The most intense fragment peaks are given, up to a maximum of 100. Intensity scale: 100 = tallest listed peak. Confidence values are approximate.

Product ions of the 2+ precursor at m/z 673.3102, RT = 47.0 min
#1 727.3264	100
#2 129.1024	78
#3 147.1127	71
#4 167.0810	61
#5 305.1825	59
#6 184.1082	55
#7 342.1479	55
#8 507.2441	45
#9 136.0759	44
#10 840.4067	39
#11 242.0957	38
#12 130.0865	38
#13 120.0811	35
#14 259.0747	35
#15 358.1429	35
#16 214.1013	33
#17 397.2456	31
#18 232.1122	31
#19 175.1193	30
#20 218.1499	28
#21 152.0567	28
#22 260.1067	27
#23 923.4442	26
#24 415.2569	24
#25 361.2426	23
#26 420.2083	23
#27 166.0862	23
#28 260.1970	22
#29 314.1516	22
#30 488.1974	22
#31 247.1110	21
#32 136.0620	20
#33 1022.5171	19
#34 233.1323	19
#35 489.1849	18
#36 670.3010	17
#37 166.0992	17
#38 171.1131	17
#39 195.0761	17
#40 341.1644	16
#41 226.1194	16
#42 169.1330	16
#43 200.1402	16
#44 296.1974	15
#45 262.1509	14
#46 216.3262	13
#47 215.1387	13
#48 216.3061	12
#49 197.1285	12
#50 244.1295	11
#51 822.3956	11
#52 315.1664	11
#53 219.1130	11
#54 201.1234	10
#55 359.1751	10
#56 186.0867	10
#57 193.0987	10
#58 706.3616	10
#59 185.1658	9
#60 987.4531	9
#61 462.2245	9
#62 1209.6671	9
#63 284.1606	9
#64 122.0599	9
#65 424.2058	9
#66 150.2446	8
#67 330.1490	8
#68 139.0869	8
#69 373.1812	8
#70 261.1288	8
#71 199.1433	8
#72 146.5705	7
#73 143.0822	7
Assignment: QMVM(ox)IGYSDSAK
How sure: 99%
Molecular formula: C56H92N14O20S2
Monoisotopic mass: 1344.6054 Da
Bonds covered: 10 of 11
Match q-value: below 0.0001
Organism: Proteus mirabilis
Residues the ladder does not order: Q1-M2
Labelled peaks:
  129.1024 y1-H2O
  130.0865 y1-NH3
  136.0759 Imm-Y
  147.1127 y1
  171.1131 int(IG)
  200.1402 y2-H2O
  201.1234 y2-NH3
  218.1499 y2
  232.1122 a2
  233.1323 int(M(ox)I-CO)
  242.0957 b2-H2O
  247.1110 int(VM(ox))
  260.1067 b2
  261.1288 int(M(ox)I)
  305.1825 y3
  341.1644 b3-H2O
  342.1479 b3-NH3
  359.1751 b3
  420.2083 y4
  488.1974 b4-H2O
  489.1849 b4-NH3
  507.2441 y5
  670.3010 y6
  727.3264 y7
  822.3956 y8-H2O
  840.4067 y8
  923.4442 y9-CH4SO
  987.4531 y9
  1022.5171 y10-CH4SO

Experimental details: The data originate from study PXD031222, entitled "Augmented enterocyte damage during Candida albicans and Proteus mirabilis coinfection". The study's record names Candida albicans and Proteus mirabilis HI4320. Sample details: strain: HI4320; medium: KBM cell culture medium; treatment: none (unconditioned medium); time: 5 h. Digest: trypsin. Measurements were performed with Q Exactive HF as the instrument.